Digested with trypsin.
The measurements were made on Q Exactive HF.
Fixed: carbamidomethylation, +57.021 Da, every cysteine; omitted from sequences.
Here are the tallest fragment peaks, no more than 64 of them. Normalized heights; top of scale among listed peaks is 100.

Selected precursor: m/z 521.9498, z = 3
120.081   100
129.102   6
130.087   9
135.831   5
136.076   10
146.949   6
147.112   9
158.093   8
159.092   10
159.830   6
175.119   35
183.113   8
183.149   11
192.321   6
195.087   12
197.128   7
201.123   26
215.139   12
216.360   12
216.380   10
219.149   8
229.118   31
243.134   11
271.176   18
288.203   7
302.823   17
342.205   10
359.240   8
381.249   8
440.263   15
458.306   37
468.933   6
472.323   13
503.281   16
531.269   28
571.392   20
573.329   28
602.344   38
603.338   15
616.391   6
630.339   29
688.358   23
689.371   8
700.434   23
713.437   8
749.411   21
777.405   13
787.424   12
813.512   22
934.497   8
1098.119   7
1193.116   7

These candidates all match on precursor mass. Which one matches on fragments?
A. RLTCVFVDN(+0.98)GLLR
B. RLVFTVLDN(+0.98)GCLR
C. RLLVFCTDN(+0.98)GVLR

A fits best.

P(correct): 99%
Peak labels: imm. F = 120.081; y1-17 = 158.093; y1 = 175.119; LT-18 internal = 197.128; LT internal = 215.139; y2-17 = 271.176; y2 = 288.203; y4 = 458.306; b4 = 531.269; y5 = 573.329; a5 = 602.344; b5 = 630.339; y6 = 688.358; a6 = 749.411; b6 = 777.405; y7 = 787.424; y8 = 934.497